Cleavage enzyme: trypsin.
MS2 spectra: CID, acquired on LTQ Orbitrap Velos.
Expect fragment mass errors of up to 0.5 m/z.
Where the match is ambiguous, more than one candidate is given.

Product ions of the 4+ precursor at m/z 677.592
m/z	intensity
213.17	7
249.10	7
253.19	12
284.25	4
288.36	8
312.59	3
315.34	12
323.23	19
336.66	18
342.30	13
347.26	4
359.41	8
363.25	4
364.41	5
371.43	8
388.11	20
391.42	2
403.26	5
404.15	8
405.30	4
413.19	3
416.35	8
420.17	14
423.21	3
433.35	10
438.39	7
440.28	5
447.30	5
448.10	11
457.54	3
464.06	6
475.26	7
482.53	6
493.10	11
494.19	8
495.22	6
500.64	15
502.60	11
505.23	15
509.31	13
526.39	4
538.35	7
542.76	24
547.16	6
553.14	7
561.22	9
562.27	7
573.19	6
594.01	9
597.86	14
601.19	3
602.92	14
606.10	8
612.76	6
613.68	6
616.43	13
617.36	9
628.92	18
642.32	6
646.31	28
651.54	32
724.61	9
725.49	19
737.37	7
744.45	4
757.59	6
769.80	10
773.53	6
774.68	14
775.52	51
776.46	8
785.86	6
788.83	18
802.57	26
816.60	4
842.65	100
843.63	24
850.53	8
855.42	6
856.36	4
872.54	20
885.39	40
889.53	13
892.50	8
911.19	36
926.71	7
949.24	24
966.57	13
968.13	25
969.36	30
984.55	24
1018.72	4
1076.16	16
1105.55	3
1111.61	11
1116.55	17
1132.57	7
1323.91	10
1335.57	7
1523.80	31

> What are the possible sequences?
  SPDEALENIYKLMEGKDPATTGVTK | secure, 99%

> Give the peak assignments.
253.19 [y5++]; 347.26 [y3]; 404.15 [y4]; 505.23 [y5]; 509.31 [y10++]; 606.10 [y6]; 724.61 [y14++]; 788.83 [y15++]; 889.53 [y9]; 926.71 [y17++]; 969.36 [b9]; 1132.57 [b10]

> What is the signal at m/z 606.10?
The ion observed at m/z 606.10 is y6. It represents the last 6 residues (TTGVTK), charge 1+.

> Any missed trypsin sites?
n = 2; after K11 and K16.

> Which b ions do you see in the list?
b9 and b10.